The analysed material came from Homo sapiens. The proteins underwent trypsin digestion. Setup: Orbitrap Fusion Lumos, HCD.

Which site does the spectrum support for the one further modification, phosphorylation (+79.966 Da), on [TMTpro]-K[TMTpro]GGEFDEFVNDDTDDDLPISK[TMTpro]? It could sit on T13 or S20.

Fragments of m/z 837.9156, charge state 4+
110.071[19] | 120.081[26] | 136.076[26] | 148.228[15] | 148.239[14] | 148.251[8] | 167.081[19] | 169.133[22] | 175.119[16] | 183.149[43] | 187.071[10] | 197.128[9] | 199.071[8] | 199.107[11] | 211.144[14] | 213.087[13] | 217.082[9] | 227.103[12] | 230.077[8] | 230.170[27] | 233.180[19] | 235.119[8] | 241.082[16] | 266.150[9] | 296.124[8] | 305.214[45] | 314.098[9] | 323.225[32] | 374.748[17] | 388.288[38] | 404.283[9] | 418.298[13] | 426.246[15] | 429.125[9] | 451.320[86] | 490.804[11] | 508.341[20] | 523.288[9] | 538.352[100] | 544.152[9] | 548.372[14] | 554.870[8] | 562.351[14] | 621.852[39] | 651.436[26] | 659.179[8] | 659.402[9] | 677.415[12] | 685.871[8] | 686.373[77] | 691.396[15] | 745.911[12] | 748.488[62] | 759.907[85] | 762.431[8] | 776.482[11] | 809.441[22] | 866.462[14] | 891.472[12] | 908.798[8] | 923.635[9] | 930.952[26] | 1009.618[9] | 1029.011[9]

The modification sits at T13, so the peptide is [TMTpro]-K[TMTpro]GGEFDEFVNDDT[Phospho]DDDLPISK[TMTpro]. The signal assigned to y2 at 538.352, y3 at 651.436 and y4 at 748.488 is compatible with T13 and not with S20.

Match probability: 0.99
What each peak is: 538.35 y2, 451.32 y1, 759.91 b8²⁺, 686.37 b7²⁺, 748.49 y4, 305.21 cleaved tag, 183.15 LP-CO internal, 621.85 b6²⁺, 651.44 y3, 120.08 F immonium, 809.44 b9²⁺, 374.75 y4²⁺, 211.14 LP internal, 866.46 b10²⁺, 490.80 b4²⁺, 187.07 GE internal, 230.08 ND internal